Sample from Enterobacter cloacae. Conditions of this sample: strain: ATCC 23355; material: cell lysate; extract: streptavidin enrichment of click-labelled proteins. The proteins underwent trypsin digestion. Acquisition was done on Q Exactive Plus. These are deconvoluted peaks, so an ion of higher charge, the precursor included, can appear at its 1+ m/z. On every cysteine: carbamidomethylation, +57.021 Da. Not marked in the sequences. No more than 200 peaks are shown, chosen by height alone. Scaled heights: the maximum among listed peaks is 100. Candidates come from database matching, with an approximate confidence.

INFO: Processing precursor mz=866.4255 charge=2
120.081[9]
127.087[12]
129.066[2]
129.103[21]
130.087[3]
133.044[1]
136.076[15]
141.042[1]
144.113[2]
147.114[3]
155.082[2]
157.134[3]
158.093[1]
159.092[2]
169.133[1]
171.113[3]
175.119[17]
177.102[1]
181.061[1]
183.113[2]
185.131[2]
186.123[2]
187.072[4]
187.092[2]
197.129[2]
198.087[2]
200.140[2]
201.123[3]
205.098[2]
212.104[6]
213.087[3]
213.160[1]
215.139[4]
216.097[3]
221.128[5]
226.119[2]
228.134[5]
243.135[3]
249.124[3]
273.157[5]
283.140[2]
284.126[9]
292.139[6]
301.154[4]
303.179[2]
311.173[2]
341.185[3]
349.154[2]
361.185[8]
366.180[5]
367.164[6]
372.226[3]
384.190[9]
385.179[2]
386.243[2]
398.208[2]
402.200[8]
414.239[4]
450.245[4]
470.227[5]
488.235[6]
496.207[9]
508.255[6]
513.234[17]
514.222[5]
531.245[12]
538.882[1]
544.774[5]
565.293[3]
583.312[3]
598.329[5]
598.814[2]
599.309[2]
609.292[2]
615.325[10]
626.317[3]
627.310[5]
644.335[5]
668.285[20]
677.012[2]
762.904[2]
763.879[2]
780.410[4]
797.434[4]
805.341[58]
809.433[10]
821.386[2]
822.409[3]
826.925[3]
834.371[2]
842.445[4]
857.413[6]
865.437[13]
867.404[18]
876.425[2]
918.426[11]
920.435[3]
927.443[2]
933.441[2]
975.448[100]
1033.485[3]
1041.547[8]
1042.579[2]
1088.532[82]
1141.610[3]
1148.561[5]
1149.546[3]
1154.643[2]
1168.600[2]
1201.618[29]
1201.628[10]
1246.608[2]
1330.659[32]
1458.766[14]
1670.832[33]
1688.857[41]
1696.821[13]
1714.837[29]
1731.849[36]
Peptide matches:
1) ETK[Carbamyl]EILGIHCFGER, 75%
2) [Carbamyl]-ETKEILGIHCFGER, 10%
The fragments leave the site open.
Assignments for the leading candidate: 975.448 -> y8; 1088.532 -> y9; 805.341 -> y6; 1731.849 -> p; 1330.659 -> y11; 1201.618 -> y10; 668.285 -> y5; 175.119 -> y1; 513.234 -> b4-H2O; 531.245 -> b4; 918.426 -> y7; 384.190 -> b3-H2O; 120.081 -> imm(F); 402.200 -> b3; 361.185 -> y3; 857.413 -> p-H2O++; 488.235 -> y8++; 508.255 -> y4; 627.310 -> b5-NH3; 544.774 -> y9++; 273.157 -> internal TK[Carbamyl]; 514.222 -> b4-NH3; 644.335 -> b5; 301.154 -> internal K[Carbamyl]E; 215.139 -> internal EI-CO; 414.239 -> internal K[Carbamyl]EI; 187.072 -> internal GE; 626.317 -> b5-H2O; 243.135 -> internal EI; 171.113 -> internal LG; 213.087 -> b2-H2O; 283.140 -> internal K[Carbamyl]E-H2O; 385.179 -> b3-NH3; 205.098 -> internal FG; 158.093 -> y1-NH3; 177.102 -> internal FG-CO; 133.044 -> imm(C(cam))